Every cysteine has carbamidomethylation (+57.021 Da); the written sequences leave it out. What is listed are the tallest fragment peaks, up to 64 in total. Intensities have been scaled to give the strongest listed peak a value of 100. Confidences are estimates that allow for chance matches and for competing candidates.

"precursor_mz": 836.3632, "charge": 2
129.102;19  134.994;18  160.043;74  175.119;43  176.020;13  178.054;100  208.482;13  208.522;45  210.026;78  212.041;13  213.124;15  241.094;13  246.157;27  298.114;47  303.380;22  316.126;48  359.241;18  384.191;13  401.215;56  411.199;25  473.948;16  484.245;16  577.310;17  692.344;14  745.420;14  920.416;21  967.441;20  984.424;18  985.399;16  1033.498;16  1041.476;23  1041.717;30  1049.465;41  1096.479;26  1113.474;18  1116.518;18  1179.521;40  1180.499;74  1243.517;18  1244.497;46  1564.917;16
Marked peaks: {"y1": 175.119, "y2": 246.157, "y3": 359.241, "y8": 967.441, "y9": 1096.479, "y10": 1243.517, "b5": 316.126, "y10-CH4SO": 1179.521, "b4-H2O": 241.094, "b5-H2O": 298.114, "b6-H2O": 411.199}
Rank 1: SGGGGLM(ox)EEM(diox)NAMLAR
Est. probability: 0.30
Lower-ranked matches: SGGGGLM(ox)EEMNAM(diox)LAR [0.10]
Precursor neutral mass: 1670.712 Da

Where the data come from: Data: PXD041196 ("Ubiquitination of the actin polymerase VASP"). The sample derives from Homo sapiens. Experimental condition: strain: HEK293; material: immunoprecipitated Myc-VASP gel band; genotype: overexpression of Myc-tagged human VASP; treatment: MG-132; dose: 10 µM; time: 1 h; extract: Myc immunoprecipitation. Protease for the digest: trypsin. Fragmentation: HCD; instrument: Q Exactive HF.